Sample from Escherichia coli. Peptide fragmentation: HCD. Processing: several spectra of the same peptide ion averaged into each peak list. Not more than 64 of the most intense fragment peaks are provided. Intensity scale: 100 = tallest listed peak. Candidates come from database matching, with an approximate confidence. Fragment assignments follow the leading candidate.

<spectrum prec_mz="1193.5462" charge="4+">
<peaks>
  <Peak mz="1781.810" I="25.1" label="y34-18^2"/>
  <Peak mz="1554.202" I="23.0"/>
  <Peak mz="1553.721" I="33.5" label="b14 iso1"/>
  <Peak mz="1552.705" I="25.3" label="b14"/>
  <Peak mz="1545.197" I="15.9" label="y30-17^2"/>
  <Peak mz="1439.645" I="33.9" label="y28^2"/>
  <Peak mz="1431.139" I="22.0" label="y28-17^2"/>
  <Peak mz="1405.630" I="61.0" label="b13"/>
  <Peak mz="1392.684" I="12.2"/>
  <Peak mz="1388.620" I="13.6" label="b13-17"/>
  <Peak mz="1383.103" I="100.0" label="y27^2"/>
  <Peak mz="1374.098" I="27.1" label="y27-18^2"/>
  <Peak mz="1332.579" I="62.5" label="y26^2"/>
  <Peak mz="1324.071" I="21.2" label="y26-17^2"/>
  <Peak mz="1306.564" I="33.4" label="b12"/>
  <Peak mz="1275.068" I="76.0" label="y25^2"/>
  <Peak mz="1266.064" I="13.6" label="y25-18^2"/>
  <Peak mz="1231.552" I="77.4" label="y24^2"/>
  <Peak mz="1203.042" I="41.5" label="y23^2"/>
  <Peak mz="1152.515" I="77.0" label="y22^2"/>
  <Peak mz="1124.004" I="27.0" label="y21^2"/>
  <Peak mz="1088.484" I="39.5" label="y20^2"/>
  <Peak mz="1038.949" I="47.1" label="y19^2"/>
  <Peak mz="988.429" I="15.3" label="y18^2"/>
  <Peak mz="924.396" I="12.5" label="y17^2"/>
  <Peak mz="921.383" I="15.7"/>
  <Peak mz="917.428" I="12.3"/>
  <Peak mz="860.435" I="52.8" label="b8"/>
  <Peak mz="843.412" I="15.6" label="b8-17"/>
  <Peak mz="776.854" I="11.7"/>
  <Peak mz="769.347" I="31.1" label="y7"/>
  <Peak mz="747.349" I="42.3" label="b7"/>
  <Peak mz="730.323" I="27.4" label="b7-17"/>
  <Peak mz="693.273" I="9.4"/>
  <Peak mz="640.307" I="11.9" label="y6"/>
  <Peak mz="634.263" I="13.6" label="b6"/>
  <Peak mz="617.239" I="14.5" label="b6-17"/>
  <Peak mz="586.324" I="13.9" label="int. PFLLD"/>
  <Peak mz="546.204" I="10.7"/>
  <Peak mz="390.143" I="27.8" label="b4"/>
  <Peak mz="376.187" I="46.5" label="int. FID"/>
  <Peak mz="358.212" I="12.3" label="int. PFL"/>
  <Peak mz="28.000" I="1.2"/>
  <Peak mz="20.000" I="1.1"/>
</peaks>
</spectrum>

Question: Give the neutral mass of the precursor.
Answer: 4770.156 Da, where the mass equals 4 times (m/z − 1.00728).

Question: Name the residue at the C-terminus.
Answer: R (arginine).

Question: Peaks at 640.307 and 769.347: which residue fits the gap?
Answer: It works out to 129.040, which fits glutamate (E) (residue mass 129.043).

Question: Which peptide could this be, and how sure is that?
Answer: SGMNPFLLDSEDVFIDLLTDSGTGAVTQSMQAAMMRGDEAYSGSR (0.99)

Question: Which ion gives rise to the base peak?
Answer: The ion observed at m/z 1383.103 is y27^2. It represents the last 27 residues (TDSGTGAVTQSMQAAMMRGDEAYSGSR), charge 2+.